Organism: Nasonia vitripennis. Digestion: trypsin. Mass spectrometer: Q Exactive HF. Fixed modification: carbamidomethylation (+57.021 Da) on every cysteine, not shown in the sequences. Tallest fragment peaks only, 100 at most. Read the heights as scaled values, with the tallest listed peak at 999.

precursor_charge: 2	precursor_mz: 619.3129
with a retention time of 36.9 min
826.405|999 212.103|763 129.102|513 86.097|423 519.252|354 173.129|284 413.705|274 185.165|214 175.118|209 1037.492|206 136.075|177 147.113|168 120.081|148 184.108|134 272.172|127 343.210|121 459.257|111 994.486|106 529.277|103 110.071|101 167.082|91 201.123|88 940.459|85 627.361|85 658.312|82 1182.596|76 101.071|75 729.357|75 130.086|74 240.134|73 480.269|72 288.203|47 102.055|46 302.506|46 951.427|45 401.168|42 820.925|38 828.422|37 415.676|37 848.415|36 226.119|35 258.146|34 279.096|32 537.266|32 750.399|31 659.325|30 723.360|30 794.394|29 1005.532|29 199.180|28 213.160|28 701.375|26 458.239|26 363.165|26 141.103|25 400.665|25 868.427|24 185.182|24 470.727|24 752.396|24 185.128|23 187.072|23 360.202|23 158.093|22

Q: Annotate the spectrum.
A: y1 (175.118); y2 (272.172); y3 (343.210); y4 (458.239); y5 (529.277); y6 (658.312); y7 (729.357); y8 (826.405); y8^2 (413.705); y9 (940.459); y9^2 (470.727); y10 (1037.492); y10^2 (519.252); b2 (201.123); y1-NH3 (158.093); a2 (173.129); internal PN-CO (184.108); internal AD (187.072); internal PN (212.103); immonium L/I (86.097); immonium E (102.055)

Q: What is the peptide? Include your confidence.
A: SLPNPAEADAPR
Estimated probability: 0.99

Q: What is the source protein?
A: Sinuous (100119070, A0A7M7GAM2), residues 55 to 66.

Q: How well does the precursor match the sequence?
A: Referenced to the computed m/z of 619.3122, the error is +1.1 ppm.

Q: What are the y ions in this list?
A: y1, y2, y3, y4, y5, y6, y7, y8, y9 and y10.

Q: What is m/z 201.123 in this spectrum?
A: The signal at m/z 201.123 corresponds to b2, namely the first 2 residues (SL), charge 1+.